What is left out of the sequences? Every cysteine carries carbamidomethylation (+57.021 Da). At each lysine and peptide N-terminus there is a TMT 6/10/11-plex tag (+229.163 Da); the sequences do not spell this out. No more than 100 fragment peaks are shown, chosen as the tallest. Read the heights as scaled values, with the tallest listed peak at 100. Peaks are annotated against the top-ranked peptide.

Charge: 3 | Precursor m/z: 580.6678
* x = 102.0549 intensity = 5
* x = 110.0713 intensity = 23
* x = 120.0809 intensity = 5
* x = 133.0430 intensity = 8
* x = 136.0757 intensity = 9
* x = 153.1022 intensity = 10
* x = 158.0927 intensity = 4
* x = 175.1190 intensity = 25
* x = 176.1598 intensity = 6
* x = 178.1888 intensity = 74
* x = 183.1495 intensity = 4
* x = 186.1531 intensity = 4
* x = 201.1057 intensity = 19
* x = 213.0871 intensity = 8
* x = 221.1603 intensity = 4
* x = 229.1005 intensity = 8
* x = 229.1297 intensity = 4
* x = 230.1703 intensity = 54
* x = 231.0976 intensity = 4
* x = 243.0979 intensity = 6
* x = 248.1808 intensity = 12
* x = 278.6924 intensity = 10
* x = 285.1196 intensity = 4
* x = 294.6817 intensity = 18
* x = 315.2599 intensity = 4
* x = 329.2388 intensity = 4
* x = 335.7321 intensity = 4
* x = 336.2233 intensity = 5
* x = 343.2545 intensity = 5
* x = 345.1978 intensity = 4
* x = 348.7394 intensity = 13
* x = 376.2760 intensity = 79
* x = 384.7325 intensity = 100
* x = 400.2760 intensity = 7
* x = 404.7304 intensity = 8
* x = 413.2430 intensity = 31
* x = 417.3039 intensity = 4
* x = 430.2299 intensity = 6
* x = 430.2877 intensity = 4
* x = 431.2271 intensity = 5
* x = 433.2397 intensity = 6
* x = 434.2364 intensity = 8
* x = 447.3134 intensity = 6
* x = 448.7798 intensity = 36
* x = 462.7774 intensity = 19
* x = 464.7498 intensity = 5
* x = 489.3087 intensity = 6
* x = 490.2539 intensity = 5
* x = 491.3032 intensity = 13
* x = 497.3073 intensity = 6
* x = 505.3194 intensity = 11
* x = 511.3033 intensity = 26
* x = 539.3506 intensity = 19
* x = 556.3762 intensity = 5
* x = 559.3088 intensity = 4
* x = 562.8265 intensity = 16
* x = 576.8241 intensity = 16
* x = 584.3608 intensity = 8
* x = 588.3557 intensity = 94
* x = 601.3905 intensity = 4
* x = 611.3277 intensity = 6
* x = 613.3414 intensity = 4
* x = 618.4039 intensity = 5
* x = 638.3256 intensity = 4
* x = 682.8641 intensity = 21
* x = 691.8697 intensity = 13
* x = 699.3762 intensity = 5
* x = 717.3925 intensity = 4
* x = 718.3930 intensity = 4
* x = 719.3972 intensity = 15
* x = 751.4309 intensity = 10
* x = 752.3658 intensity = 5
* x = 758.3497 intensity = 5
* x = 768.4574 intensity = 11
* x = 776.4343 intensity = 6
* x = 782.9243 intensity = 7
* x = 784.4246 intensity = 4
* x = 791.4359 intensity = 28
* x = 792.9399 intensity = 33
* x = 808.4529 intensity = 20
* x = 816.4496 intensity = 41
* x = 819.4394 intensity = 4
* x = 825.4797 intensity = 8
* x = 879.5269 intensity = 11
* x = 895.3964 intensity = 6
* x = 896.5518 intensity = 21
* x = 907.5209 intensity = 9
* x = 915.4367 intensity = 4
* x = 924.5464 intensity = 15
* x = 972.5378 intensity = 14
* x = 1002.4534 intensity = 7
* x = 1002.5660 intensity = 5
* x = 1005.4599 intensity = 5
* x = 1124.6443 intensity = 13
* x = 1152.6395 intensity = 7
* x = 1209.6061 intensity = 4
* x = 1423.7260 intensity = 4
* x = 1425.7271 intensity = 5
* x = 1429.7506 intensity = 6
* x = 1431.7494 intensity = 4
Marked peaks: 201.11 internal PM-28 | 213.09 internal PD | 229.10 internal PM | 230.17 whole tag | 278.69 b3(2+) | 294.68 y3(2+) | 315.26 a1 | 343.25 b1 | 376.28 y1 | 384.73 b5(2+) | 400.28 b2 | 404.73 b6-17(2+) | 413.24 b6(2+) | 462.78 b7(2+) | 491.30 y2 | 511.30 b8(2+) | 539.35 b3-17 | 556.38 b3 | 576.82 b9(2+) | 588.36 y3 | 682.86 b11(2+) | 699.38 y11(2+) | 719.40 y4 | 751.43 b5-17 | 768.46 b5 | 808.45 b6-17 | 816.45 y5 | 825.48 b6 | 896.55 a7 | 907.52 b7-17 | 924.55 b7 | 972.54 y7 | 1124.64 a9 | 1152.64 b9
First choice: LGRPDGVPMPDK (prob. 99%)
Chemical formula: C71[13C]8H132N18[15N]2O21S
Calculated monoisotopic mass: 1738.9806 Da
Cleavages seen: 10 of 11
Observed mass: 1738.982 Da
Peptide ends: one end was not made by the enzyme

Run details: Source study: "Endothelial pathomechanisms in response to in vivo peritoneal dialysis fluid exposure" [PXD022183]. Sample species: Homo sapiens. Protease used: trypsin. Peptides were fragmented with HCD and the spectra were recorded on Q Exactive.